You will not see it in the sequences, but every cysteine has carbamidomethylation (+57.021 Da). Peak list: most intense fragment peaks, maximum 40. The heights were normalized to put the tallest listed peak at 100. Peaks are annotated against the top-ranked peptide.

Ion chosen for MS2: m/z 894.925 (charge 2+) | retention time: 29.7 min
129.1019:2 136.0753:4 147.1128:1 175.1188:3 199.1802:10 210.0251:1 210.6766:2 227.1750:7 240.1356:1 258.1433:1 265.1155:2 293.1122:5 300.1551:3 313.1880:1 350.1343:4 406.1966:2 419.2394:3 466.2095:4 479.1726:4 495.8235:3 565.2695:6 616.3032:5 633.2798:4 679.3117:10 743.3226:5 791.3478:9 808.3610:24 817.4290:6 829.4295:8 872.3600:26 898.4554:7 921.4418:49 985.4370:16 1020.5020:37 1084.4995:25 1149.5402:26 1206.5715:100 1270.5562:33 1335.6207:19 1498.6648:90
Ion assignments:
1206.57  y11-CH4SO
921.44  y8-CH4SO
1270.56  y11
872.36  y7
1084.50  y9
808.36  y7-CH4SO
1335.62  y12-CH4SO
985.44  y8
199.18  a2
679.31  y6-CH4SO
227.18  b2
565.27  y5-CH4SO
743.32  y6
466.21  y4
350.13  internal-YEG
136.08  Y immonium
175.12  y1
406.20  internal-IYE
Proposed peptide: LIYEGEVIENYSGM[Oxidation]R
Estimated confidence: firm
Next best: none in contention
Calculated monoisotopic mass: 1787.8400 Da
Intensity explained: 61%
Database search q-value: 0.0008
Protein match: Thioredoxin domain-containing protein (PPAR00522_LOCUS395, A0A7S0UIS9)
Location: 109-123
Stretches of unproven order: Y3-E4, G5-E6, N10-Y11, S12-M14

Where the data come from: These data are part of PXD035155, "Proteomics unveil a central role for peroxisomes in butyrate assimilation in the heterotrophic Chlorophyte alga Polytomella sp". The biological source of the sample is Polytomella sp. SAG 198.80. Sample details: strain: SAG 198.80; material: cells; medium: HBP medium with butyrate (1 gC/L); time: exponential growth phase. The peptides come from proteins digested with trypsin. Acquired on Q Exactive HF.